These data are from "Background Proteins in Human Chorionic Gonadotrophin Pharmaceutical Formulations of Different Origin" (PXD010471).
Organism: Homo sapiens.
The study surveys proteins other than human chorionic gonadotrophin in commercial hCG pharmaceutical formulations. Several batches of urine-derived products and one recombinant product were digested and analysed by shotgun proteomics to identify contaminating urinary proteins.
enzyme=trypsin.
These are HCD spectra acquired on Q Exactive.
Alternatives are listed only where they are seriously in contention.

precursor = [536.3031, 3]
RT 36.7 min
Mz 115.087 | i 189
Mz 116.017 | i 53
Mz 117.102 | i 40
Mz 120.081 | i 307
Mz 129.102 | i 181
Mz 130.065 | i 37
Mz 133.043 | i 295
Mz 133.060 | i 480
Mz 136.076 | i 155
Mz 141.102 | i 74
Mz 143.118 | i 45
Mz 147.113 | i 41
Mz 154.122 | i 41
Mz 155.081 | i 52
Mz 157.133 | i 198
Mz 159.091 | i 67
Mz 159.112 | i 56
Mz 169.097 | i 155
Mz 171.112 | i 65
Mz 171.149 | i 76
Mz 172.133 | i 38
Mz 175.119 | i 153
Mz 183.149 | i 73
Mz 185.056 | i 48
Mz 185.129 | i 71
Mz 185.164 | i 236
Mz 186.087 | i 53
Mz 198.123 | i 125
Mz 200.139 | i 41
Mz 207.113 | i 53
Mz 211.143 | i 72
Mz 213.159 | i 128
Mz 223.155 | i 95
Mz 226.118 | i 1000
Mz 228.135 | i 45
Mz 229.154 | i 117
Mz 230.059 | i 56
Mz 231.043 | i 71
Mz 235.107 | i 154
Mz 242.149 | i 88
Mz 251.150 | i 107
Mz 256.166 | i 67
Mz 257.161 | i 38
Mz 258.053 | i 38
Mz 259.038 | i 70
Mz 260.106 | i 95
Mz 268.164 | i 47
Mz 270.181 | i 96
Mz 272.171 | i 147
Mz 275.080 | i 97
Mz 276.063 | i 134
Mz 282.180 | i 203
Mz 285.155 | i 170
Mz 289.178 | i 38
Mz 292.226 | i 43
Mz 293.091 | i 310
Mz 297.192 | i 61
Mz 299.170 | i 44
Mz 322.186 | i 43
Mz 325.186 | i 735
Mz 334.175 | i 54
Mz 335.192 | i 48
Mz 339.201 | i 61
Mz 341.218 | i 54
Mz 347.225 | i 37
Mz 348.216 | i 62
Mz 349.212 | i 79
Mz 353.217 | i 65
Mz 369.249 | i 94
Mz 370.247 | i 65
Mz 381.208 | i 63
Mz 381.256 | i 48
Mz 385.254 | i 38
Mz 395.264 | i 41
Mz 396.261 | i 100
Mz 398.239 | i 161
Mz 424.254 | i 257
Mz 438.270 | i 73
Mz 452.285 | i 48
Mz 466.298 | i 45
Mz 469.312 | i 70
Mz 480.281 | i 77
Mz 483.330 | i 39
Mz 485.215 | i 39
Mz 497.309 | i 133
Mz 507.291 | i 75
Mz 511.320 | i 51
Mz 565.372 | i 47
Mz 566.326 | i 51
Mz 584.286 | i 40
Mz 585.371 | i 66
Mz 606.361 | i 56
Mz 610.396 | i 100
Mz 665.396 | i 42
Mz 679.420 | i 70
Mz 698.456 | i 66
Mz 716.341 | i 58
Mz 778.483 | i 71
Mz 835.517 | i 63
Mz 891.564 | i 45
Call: VLQGVLPALPQVVC(+57.02)N
ID confidence: confident
Chemical formula: C72H123N19O20S; Calculated monoisotopic mass: 1605.8912 Da; Mass error: -2.3 ppm; Share of listed intensity explained: 24%; Bonds covered: 9 of 14; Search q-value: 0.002; Precursor neutral mass: 1605.887 Da; Peptide ends: one end was not made by the enzyme
Ion assignments:
133.043  imm C(cam)
133.060  y1+
185.164  a2+
213.159  b2+
275.080  y2-H2O+
276.063  y2-NH3+
293.091  y2+
341.218  b3+
370.247  a4+
398.239  b4+
469.312  a5+
480.281  b5-NH3+
497.309  b5+
610.396  b6+
716.341  y6+
778.483  b8+
891.564  b9+